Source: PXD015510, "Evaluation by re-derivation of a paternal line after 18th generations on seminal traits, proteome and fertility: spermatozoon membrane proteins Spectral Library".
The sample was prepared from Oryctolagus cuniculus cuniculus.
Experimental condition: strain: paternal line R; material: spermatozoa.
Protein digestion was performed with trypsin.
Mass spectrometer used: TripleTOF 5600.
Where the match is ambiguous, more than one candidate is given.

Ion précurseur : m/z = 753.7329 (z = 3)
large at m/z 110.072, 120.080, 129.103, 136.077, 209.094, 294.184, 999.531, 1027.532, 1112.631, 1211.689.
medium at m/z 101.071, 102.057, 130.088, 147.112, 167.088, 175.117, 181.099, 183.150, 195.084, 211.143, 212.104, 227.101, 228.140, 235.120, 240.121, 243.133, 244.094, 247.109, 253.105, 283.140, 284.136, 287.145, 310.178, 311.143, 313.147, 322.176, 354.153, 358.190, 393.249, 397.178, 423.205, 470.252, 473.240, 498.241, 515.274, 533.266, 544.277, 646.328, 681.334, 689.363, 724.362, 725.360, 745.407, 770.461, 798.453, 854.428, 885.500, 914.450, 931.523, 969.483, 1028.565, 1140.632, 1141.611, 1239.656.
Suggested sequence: EPIVLNDFRVPGGAIHAYYK - 0.90
Elemental formula: C106H159N27O28
Calculated mass: 2258.1848 Da
Matched intensity: 37%
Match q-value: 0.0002
Residues the ladder does not order: E1-P2, I3-L5, N6-I15
Assignments: 102.057 is a1, 110.072 is Imm-H, 120.080 is Imm-F, 129.103 is y1-H2O, 130.088 is y1-NH3, 136.077 is Imm-Y, 147.112 is y1, 209.094 is b2-H2O, 212.104 is internal PGG, 227.101 is b2, 283.140 is internal PGGA, 310.178 is y2, 322.176 is b3-H2O, 473.240 is y3, 544.277 is y4, 681.334 is y5, 689.363 is b13-NH3^2, 854.428 is y15^2